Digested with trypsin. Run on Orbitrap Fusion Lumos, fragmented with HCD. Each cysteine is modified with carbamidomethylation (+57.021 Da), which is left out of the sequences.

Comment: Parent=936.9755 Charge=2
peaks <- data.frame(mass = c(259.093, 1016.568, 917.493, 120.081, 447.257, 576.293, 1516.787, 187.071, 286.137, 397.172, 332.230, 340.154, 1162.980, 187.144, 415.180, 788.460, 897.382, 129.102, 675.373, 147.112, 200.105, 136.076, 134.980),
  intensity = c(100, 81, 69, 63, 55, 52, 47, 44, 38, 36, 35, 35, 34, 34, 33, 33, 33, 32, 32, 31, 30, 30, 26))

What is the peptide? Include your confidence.
1. EEVGEEAIVELVEN(deam)GKK, probability 0.99

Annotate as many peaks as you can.
129.102 -> y1-H2O; 147.112 -> y1; 187.071 -> internal-GE; 259.093 -> b2; 332.230 -> y3; 340.154 -> b3-H2O; 397.172 -> b4-H2O; 415.180 -> b4; 447.257 -> y4; 576.293 -> y5; 675.373 -> y6; 788.460 -> y7; 917.493 -> y8; 1016.568 -> y9